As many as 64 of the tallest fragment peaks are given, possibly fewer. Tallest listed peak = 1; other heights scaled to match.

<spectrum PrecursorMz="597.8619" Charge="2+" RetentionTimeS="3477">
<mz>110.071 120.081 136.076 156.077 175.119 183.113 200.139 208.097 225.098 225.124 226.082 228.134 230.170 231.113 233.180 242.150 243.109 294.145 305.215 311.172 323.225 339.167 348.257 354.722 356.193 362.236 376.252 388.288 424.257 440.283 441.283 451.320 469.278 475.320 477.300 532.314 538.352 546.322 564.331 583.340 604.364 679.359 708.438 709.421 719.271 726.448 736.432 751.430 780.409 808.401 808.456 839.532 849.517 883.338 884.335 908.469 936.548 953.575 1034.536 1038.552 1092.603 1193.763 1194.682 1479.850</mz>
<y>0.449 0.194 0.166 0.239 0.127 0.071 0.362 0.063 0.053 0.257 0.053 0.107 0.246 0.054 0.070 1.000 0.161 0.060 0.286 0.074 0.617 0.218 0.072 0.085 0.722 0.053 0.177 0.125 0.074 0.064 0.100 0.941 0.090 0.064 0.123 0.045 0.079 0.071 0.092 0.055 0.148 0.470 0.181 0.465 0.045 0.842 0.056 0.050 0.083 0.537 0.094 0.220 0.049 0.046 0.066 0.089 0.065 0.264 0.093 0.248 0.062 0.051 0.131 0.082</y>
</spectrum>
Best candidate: LQNIQFK[TMTpro]
P(correct): 90%
Mods: a TMTpro tag on K7
Formula: C49[13C]7H92N12[15N]2O14
Theoretical neutral mass: 1193.7093 Da
Mass error: -0.0 ppm
Explained intensity: 52%
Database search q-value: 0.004
Source protein: Short-chain specific acyl-CoA dehydrogenase, mitochondrial (Acads, P15651)
Taxon: Rattus norvegicus
Neutral mass: 1193.709 Da
Residues whose order the peaks leave open: L1-Q2, Q5-F6
Explained peaks: 120.081 F immonium, 200.139 internal NI-CO, 225.124 b_2-NH3, 228.134 internal NI, 242.150 b_2, 243.109 internal QN, 305.215 tag ion, 339.167 b_3-NH3, 356.193 b_3, 441.283 a_4, 451.320 y_1, 469.278 b_4, 708.438 y_3-H2O, 709.421 y_3-NH3, 726.448 y_3, 839.532 y_4, 936.548 y_5-NH3, 953.575 y_5

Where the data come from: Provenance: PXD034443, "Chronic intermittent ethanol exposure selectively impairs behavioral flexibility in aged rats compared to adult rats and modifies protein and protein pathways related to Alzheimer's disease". The sample originates from Rattus norvegicus. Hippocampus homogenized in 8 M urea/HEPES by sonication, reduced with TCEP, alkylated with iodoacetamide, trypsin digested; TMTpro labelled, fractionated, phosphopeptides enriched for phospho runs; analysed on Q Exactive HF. Recorded for this sample: material: hippocampus; time: young adult (8 weeks old at start); tmt mix: ethanol gavage and water gavage rats; fraction: 4. Enzyme: trypsin. Mass spectrometer used: Q Exactive HF.